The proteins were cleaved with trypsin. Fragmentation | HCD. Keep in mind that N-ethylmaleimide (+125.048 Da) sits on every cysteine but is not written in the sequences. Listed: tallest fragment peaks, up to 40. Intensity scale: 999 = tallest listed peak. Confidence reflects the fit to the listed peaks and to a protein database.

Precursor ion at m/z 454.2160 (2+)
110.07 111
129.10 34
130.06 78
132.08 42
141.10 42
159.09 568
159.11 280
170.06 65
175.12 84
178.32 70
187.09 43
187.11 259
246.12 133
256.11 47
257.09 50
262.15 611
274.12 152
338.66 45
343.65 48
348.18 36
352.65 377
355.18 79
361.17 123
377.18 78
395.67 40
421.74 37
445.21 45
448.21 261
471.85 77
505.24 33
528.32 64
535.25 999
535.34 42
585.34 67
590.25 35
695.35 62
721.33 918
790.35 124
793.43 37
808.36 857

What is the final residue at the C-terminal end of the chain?
R, arginine.

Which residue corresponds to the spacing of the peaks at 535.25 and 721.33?
The observed gap, 186.08, agrees with the residue mass of tryptophan (W), 186.08.

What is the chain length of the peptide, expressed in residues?
The peptide is 8 residues long.

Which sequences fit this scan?
VSWSADSR (confident)

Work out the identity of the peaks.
{"159.09": "imm W", "159.11": "a2", "175.12": "y1", "187.11": "b2", "246.12": "int. SW-CO", "256.11": "int. SW-H2O", "262.15": "y2", "274.12": "int. SW", "352.65": "y6-NH3^2+", "355.18": "b3-H2O", "361.17": "y6^2+", "377.18": "y3", "395.67": "y7-H2O^2+", "445.21": "prec-H2O^2+", "448.21": "y4", "535.25": "y5", "721.33": "y6", "790.35": "y7-H2O", "808.36": "y7"}

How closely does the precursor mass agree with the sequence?
By calculation the m/z is 454.2170, which means an error of -2.3 ppm.

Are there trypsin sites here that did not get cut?
No, none.